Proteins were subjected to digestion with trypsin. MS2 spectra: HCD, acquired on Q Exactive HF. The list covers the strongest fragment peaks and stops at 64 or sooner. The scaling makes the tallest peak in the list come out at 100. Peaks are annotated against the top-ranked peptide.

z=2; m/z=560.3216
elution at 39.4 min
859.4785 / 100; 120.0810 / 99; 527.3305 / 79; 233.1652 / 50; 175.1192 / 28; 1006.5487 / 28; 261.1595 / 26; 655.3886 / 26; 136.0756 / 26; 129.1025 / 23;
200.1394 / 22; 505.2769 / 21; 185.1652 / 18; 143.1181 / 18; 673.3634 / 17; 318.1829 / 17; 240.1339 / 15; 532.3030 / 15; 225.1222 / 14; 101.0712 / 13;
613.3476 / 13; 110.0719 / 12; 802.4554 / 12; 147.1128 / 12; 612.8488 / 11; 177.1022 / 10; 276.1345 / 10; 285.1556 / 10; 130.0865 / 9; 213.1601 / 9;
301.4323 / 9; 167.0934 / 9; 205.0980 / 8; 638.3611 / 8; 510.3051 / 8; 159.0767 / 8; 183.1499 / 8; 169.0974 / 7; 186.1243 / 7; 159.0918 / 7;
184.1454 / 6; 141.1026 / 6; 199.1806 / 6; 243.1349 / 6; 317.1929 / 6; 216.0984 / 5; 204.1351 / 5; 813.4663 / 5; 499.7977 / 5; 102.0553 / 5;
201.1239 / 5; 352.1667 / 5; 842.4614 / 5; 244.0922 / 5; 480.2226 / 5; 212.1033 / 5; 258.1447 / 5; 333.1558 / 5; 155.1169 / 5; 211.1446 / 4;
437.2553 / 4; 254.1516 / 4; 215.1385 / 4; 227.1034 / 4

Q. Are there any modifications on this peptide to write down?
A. Modifications to report: none.

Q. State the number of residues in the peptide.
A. Number of residues: 10.

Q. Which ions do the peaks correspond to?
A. 175.12: y1 +R | 317.19: y3 +AA | 527.33: y5 +PL | 655.39: y6 +Q | 802.46: y7 +F | 859.48: y8 +G | 1006.55: y9 +F | 261.16: b2 +IF | 318.18: b3 +G | 510.31: y5-NH3 | 638.36: y6-NH3 | 233.17: a2 | 177.10: internal FG-CO | 183.15: internal PL-CO | 205.10: internal FG | 211.14: internal PL | 276.13: internal FQ | 333.16: internal GFQ | 352.17: internal FGF | 480.22: internal FGFQ | 101.07: Imm-Q | 120.08: Imm-F

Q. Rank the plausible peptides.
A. IFGFQPLAAR, very strong, 99%

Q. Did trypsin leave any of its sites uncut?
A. Zero.

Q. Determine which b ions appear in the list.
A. b2 and b3.

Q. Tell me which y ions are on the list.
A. y1, y3, y5, y6, y7, y8 and y9.

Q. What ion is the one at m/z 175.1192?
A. The ion at m/z 175.1192 is y1, corresponding to the last residue (R), charge 1+.